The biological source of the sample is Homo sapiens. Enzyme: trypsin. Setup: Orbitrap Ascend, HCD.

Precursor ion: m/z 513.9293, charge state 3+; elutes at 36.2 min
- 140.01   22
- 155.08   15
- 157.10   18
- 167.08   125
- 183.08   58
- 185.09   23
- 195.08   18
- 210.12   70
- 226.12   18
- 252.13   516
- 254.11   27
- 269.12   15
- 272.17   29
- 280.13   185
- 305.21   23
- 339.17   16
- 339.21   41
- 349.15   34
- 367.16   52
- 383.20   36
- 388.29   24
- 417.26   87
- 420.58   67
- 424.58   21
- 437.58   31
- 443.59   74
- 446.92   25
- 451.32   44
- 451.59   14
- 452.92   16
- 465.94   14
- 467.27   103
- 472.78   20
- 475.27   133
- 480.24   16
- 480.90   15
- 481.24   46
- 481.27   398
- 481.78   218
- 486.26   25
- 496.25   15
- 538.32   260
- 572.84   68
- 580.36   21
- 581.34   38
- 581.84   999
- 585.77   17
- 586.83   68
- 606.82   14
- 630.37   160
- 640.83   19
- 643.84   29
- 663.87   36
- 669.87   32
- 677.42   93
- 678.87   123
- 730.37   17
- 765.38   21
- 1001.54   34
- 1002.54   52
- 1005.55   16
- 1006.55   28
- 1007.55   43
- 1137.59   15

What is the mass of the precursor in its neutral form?
(m/z − 1.00728) × 3 = 1538.766 Da.

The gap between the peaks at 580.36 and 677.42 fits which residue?
Measured gap 97.06 versus residue mass 97.05: a match to proline (P).

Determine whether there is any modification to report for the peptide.
Yes. Modification(s): acetylation on the N-terminus, phosphorylation on S2 and a TMTpro tag on K10.

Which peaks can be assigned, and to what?
y1 +K(tmtpro) (451.32); y2 +E (580.36); y3 +P (677.42); y3++ (339.21); y4++ +R (417.26); y5++ +E (481.78); y6++ +L (538.32); y7++ +S (581.84); y8++ +P (630.37); y8+++ (420.58); y5-H2O++ (472.78); y7-H2O++ (572.84); b2-H3PO4 (183.08); b3-H3PO4 (280.13); b4-H3PO4 (367.16); b5-H3PO4 (480.24); b7-H3PO4 (765.38); b7-H3PO4++ (383.20); b9-H3PO4++ (496.25); prec-H3PO4+++ (481.27); int PS-CO (157.10); int PS-H2O (167.08); int PS (185.09); int SLER (486.26); intact tag (305.21)

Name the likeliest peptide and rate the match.
(ac)-AS(ph)PSLERPEK(tmtpro)
Reliability: 0.99